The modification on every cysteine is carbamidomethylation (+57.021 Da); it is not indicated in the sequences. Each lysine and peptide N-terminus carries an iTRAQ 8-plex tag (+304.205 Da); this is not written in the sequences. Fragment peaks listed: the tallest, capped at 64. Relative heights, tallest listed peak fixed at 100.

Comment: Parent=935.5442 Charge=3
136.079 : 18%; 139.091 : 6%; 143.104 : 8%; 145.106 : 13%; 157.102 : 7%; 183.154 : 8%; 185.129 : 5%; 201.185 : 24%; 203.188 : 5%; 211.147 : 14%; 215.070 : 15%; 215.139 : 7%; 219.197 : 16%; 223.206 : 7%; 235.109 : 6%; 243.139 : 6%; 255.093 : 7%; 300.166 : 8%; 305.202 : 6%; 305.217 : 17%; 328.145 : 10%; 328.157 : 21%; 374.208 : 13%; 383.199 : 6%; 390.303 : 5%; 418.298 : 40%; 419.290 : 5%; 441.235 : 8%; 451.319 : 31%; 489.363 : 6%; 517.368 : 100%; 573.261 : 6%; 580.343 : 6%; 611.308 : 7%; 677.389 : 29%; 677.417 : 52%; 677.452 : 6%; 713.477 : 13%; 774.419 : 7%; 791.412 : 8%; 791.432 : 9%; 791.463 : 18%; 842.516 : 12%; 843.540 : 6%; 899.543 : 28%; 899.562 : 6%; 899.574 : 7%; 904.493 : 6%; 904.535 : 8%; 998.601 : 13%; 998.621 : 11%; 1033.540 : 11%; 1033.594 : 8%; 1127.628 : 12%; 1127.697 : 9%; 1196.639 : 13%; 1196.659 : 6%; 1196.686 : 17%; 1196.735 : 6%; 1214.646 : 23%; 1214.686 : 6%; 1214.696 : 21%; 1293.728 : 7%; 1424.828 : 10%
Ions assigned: 451.319 [y1], 677.417 [y3], 791.463 [y4], 904.535 [y5], 1033.594 [y6], 418.298 [b1], 517.368 [b2], 713.477 [b4], 842.516 [b5], 899.543 [b6], 998.621 [b7], 1214.696 [b9], 1424.828 [b11], 774.419 [y4-NH3], 1196.686 [b9-H2O], 1293.728 [b10-H2O], 390.303 [a1], 489.363 [a2], 185.129 [internal AL], 235.109 [internal YA], 374.208 [internal PLY], 611.308 [internal PVEGVE], 136.079 [immonium Y]
Putative peptide: LVPVEGVESPLYALEINPEK
Estimated confidence: firm, 99%
PTMs: only the fixed ones
Calculated mass: 2803.5833 Da
Error: +9.8 ppm
Backbone bonds with an ion: 13 of 19
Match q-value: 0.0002

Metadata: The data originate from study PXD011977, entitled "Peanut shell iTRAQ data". The sample derives from Arachis hypogaea. Experimental condition: run type: fraction series; material: shell; extract: high-pH reversed-phase peptide fraction; itraq channels: mixed treatment conditions. Digestion enzyme: trypsin. Tandem mass spectra were obtained on TripleTOF 5600.